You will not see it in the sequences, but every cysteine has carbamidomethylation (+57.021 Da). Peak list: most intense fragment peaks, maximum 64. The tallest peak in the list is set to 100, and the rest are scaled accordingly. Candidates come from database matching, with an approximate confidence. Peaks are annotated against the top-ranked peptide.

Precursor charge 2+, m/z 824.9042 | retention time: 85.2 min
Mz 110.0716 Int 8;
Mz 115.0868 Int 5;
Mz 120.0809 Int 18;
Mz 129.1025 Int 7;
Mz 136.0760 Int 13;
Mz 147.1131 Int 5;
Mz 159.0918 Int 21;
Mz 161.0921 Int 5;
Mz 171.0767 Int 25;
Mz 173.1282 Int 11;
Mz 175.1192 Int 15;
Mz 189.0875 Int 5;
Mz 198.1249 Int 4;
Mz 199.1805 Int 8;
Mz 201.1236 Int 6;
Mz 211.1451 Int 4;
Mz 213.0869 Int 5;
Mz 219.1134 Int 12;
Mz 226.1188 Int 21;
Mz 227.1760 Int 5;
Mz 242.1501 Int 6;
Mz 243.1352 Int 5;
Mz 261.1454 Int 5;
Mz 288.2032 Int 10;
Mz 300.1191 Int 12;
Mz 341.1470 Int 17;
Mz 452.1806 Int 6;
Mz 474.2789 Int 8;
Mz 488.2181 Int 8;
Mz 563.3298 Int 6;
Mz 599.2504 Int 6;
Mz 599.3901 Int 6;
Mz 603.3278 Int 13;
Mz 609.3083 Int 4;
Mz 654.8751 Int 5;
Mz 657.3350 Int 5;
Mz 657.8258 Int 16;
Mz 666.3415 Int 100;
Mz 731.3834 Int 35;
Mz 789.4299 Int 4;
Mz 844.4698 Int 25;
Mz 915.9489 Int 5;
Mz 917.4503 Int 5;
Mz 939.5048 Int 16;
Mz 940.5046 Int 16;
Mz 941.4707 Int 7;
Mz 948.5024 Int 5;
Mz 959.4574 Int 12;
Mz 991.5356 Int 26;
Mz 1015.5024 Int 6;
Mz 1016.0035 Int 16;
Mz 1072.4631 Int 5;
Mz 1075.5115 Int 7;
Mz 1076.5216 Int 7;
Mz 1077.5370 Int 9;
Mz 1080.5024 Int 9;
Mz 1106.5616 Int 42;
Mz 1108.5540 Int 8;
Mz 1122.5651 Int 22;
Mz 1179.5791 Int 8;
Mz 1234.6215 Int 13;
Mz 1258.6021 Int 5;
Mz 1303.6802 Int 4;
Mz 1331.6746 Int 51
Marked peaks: 120.0809 -> immonium F; 159.0918 -> immonium W; 161.0921 -> a2; 171.0767 -> b2-H2O; 175.1192 -> y1; 189.0875 -> b2; 198.1249 -> int PQ-CO; 226.1188 -> int PQ; 242.1501 -> int IQ; 288.2032 -> y2; 300.1191 -> b3-H2O; 341.1470 -> int PQD; 474.2789 -> y3; 488.2181 -> int PQDF; 603.3278 -> y4; 657.3350 -> y10-H2O++; 657.8258 -> y10-NH3++; 666.3415 -> y10++; 731.3834 -> y5; 844.4698 -> y6; 991.5356 -> y7; 1106.5616 -> y8; 1234.6215 -> y9; 1331.6746 -> y10
Match: STEPQDFIQEWLR
Confidence: firm
Calculated monoisotopic mass: 1647.7893 Da; Share of listed intensity explained: 62%; Bonds covered: 11 of 12; Precursor neutral mass: 1647.794 Da; Peptide ends: one end was not made by the enzyme

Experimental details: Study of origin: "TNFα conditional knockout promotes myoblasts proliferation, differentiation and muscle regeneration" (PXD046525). Taxon: Mus musculus. Nuclear/cytoplasmic protein kit extraction, sonication, acetone precipitation, trypsin digestion, DTT/IAA; nanoLC (EASY-nLC 1200, 25 cm C18, 90 min gradient) on Orbitrap Exploris 480 with FAIMS (-45/-65 V), DDA top-25 HCD. Sample details: material: primary myoblasts; genotype: floxed control (Tnf flox); time: 2 days differentiation; extract: nuclear protein fraction. Digested with trypsin. Measured on Orbitrap Exploris 480 (HCD).